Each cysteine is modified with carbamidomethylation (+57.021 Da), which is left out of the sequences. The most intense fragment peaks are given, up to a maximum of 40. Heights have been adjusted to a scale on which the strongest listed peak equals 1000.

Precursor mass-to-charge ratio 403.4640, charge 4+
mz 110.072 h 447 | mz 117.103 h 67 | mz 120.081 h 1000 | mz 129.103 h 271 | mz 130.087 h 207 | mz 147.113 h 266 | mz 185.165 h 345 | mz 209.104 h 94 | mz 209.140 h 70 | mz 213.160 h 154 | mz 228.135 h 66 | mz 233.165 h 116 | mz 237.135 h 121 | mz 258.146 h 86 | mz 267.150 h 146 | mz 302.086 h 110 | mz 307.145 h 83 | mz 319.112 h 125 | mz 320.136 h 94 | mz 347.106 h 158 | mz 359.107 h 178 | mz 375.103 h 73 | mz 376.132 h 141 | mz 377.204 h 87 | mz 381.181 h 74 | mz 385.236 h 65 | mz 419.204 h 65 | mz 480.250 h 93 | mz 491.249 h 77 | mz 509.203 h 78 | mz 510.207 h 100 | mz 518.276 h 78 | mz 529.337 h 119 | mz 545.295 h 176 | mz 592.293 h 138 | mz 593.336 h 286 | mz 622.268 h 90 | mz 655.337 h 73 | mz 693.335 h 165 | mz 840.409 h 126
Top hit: VQAHVVHFTTNTEK
Estimated confidence: almost certain, 99%
Not ruled out: none
Molecular formula: C71H111N21O22
Theoretical neutral mass: 1609.8213 Da
Error: +3.5 ppm
Share of listed intensity explained: 53%
From protein: Centrosomal protein kizuna (KIZ, Q2M2Z5)
Protein's organism: Homo sapiens
Neutral mass: 1609.827 Da
Stretches of unproven order: V1-Q2, A3-H7, T12-E13
Assigned peaks: 110.07 = H immonium | 120.08 = F immonium | 129.10 = y1-H2O | 130.09 = y1-NH3 | 147.11 = y1 | 209.10 = internal AH | 209.14 = internal HV-CO | 228.14 = b2 | 237.14 = internal HV | 258.15 = y2-H2O | 377.20 = y3 | 419.20 = b4-NH3 | 491.25 = y4 | 518.28 = b5-NH3 | 592.29 = y5 | 693.34 = y6 | 840.41 = y7

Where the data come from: The sample derives from Homo sapiens. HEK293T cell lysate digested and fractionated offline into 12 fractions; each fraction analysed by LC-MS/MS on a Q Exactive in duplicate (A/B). Sample details: strain: HEK293T; material: cells; method: Q Exactive, data-dependent MS/MS. Proteolysis was carried out with trypsin. The peptide ions were fragmented by HCD.